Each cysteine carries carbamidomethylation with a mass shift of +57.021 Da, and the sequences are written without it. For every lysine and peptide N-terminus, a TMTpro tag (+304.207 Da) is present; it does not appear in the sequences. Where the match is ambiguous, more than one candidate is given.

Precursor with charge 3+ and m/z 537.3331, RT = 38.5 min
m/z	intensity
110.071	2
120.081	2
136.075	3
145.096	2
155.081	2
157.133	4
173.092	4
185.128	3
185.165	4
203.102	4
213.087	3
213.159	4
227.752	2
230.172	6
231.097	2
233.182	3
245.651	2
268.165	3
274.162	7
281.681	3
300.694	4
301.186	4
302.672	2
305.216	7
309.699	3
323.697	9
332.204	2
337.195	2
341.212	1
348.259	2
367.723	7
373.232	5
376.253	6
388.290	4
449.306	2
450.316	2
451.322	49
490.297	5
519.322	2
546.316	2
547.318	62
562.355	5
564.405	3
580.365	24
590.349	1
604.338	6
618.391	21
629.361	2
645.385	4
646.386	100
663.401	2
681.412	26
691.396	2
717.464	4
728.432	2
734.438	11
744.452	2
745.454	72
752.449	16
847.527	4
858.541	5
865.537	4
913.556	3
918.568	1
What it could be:
* ANGVVLATEK (0.99)
Elemental formula: C59[13C]14H126N14[15N]4O21; Error: +4.9 ppm; Bonds covered: 9 of 9; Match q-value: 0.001; Protein's organism: Homo sapiens; Observed mass: 1608.977 Da; Peptide ends: one end was not made by the enzyme; Stretches of unproven order: none
Identified fragments:
int(AT-CO)	145.096
int(AT-H2O)	155.081
int(LA-CO)	157.133
int(AT)	173.092
int(LA)	185.128
int(VL-CO)	185.165
int(TE-CO)	203.102
int(TE-H2O)	213.087
int(VL)	213.159
int(TE)	231.097
y2-H2O++	281.681
tag ion	305.216
y3-H2O++	332.204
y3++	341.212
a1	348.259
y4-H2O++	367.723
b1	376.253
y1	451.322
b2	490.297
a3	519.322
b3	547.318
y2-H2O	562.355
y2	580.365
a4	618.391
b4-NH3	629.361
b4	646.386
y3-H2O	663.401
y3	681.412
a5	717.464
b5-NH3	728.432
y4-H2O	734.438
b5	745.454
y4	752.449
y5-H2O	847.527
b6	858.541
y5	865.537

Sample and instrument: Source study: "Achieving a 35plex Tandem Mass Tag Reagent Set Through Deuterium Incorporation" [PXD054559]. Biological source: Homo sapiens. Recorded for this sample: material: cells. Protease: trypsin. Dissociation method: HCD.